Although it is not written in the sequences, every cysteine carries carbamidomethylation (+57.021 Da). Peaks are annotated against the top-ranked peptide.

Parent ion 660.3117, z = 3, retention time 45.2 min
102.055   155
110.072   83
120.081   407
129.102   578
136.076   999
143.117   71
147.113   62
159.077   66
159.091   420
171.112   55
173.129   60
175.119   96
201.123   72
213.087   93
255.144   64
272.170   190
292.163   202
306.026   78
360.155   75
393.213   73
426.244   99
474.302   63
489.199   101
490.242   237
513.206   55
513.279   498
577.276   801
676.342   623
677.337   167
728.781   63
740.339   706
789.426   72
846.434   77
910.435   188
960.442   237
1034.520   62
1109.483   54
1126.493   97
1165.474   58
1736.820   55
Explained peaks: 102.06 [immonium E], 120.08 [immonium F], 136.08 [immonium Y], 143.12 [int(GL-CO)], 159.08 [int(TG)], 171.11 [int(GL)], 175.12 [y_1], 213.09 [int(PD)], 255.14 [y_2-NH3], 272.17 [y_2], 292.16 [b_2], 360.16 [int(PDF)], 393.21 [b_3], 426.24 [y_4-CH4SO], 489.20 [int(PDFE)], 490.24 [y_4], 513.28 [y_5-CH4SO], 577.28 [y_5], 676.34 [y_6-CH4SO], 740.34 [y_6], 789.43 [y_7-CH4SO], 910.44 [y_8], 1034.52 [y_10-CH4SO], 1109.48 [b_10-NH3], 1126.49 [b_10]
Matches:
#1 YKTPDFESTGLYSAM[Oxidation]PR, 0.99
Chemical formula: C88H131N21O29S
Matched intensity: 74%
Backbone bonds with an ion: 9 of 16
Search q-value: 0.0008
Source protein: Glycine amidinotransferase, mitochondrial (GATM, P50440)
Organism: Homo sapiens
Neutral mass: 1977.913 Da

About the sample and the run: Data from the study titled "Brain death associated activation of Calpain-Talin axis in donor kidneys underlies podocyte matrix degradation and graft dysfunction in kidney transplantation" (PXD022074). The sample was prepared from Homo sapiens. Sample conditions: run type: fraction series; material: kidney cortex biopsy, pooled; fraction: gel slice 08. Digestion enzyme: trypsin. Note that the instrument was Q Exactive HF.